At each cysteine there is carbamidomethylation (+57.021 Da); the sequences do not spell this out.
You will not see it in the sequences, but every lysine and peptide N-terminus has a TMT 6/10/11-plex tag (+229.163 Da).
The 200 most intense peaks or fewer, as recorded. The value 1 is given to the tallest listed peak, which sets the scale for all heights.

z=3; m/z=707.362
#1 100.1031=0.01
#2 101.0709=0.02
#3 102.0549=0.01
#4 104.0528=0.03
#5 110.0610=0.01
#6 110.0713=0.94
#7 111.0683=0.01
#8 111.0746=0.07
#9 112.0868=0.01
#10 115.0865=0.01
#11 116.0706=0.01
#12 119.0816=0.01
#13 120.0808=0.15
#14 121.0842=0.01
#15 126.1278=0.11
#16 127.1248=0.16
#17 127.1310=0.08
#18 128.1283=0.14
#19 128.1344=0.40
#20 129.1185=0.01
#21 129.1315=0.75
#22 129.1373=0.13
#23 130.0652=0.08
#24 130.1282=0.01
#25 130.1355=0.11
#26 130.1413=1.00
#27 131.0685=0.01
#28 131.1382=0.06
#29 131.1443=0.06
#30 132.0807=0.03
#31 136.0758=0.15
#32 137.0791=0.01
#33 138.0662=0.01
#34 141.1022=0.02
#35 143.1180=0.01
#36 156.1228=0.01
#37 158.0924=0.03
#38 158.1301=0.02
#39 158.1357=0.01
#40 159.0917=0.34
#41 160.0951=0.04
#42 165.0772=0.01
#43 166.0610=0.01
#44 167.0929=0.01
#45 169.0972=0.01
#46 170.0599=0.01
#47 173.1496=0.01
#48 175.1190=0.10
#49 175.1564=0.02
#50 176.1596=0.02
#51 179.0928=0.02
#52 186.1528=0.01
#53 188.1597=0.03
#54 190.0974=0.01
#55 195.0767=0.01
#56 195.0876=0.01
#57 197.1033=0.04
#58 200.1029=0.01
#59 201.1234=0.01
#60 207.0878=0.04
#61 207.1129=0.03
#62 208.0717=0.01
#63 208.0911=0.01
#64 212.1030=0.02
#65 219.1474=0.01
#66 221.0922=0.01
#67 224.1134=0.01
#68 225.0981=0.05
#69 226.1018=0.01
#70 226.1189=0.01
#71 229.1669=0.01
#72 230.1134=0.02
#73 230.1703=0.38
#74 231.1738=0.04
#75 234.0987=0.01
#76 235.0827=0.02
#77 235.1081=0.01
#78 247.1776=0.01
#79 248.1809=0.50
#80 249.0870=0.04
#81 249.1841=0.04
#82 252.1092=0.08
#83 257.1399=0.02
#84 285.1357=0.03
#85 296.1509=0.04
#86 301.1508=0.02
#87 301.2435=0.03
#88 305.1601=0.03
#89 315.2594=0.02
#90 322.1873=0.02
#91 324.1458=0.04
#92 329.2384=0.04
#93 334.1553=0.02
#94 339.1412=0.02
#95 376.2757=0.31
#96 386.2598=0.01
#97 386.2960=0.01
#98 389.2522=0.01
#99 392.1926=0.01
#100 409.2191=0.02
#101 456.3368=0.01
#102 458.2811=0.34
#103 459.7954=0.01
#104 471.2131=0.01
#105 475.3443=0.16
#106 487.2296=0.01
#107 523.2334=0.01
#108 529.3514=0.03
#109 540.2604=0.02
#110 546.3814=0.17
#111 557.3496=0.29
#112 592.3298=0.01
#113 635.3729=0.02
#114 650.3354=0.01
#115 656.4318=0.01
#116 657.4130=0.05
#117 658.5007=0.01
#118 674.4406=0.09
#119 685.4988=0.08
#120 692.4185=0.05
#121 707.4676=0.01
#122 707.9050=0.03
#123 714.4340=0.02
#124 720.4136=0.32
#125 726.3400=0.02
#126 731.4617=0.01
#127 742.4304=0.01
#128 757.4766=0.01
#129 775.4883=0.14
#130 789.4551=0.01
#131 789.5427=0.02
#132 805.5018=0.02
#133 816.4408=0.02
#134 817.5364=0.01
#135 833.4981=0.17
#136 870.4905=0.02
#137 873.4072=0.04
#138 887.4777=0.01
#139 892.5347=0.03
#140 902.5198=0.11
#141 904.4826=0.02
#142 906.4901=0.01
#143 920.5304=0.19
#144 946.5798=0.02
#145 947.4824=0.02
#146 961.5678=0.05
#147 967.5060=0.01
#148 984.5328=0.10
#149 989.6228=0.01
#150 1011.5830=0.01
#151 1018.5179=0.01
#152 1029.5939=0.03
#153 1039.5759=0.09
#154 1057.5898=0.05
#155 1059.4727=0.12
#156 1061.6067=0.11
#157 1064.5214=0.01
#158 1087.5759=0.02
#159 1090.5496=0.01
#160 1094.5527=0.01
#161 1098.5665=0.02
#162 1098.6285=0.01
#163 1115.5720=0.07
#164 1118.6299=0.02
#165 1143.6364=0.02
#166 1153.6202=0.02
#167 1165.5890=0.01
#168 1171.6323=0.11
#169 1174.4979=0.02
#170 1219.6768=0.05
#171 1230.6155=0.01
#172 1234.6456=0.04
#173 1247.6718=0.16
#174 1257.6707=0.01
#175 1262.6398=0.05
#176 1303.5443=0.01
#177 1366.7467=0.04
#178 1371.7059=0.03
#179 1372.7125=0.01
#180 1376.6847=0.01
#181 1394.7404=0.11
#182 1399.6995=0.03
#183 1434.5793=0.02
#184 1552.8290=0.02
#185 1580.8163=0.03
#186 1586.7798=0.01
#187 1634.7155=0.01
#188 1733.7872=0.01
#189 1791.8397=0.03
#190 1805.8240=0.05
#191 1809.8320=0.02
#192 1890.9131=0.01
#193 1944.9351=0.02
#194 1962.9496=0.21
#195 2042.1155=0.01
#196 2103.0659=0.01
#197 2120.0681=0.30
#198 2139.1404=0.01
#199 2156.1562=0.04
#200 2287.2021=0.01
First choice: VKMEDGEFWMSFR, 0.99
Modified residues: only the fixed ones
Explained intensity: 44%
Bonds covered: 12 of 12
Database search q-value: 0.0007
Source protein: Calpain-1 catalytic subunit (CAPN1, P07384)
Observed mass: 2119.064 Da
Stretches of unproven order: none
Marked peaks: [(175.1190, "y1"), (322.1873, "y2"), (409.2191, "y3"), (540.2604, "y4"), (726.3400, "y5"), (873.4072, "y6"), (1059.4727, "y8"), (1174.4979, "y9"), (1303.5443, "y10"), (1434.5793, "y11"), (1791.8397, "y12"), (329.2384, "b1"), (817.5364, "b3"), (946.5798, "b4"), (1061.6067, "b5"), (1118.6299, "b6"), (1247.6718, "b7"), (1394.7404, "b8"), (1580.8163, "b9"), (158.0924, "y1-NH3"), (305.1601, "y2-NH3"), (392.1926, "y3-NH3"), (523.2334, "y4-NH3"), (301.2435, "a1"), (658.5007, "a2"), (789.5427, "a3"), (1219.6768, "a7"), (1366.7467, "a8"), (1552.8290, "a9"), (2120.0681, "p"), (102.0549, "imm(E)"), (104.0528, "imm(M)"), (112.0868, "imm(R-NH3)"), (120.0808, "imm(F)"), (159.0917, "imm(W)"), (230.1703, "cleaved tag"), (126.1278, "reporter"), (127.1248, "reporter"), (127.1310, "reporter"), (128.1283, "reporter"), (128.1344, "reporter"), (129.1315, "reporter"), (129.1373, "reporter"), (130.1282, "reporter"), (130.1355, "reporter"), (130.1413, "reporter"), (131.1382, "reporter"), (131.1443, "reporter"), (121.0842, "imm(F) isotope"), (160.0951, "imm(W) isotope"), (231.1738, "cleaved tag isotope")]

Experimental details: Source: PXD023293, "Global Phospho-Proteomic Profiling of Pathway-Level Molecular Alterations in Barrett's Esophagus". This one is from Homo sapiens. Pilot study mapping proteome and phosphoproteome changes in Barrett's esophagus lesions versus paired adjacent normal squamous tissue and biopsies from non-Barrett's patients. Two cohorts of ten biopsies each (discovery, deeply fractionated; validation, shallow) were TMT-multiplexed, with phosphopeptide enrichment. Recorded for this sample: material: esophageal biopsy; multiplexed: Barrett's esophagus, paired adjacent normal and non-Barrett's control biopsies. The enzyme used for digestion was trypsin. Instrument for these spectra: Q Exactive HF-X. Processing: isotope clusters collapsed and converted to charge 1; other peaks left as measured.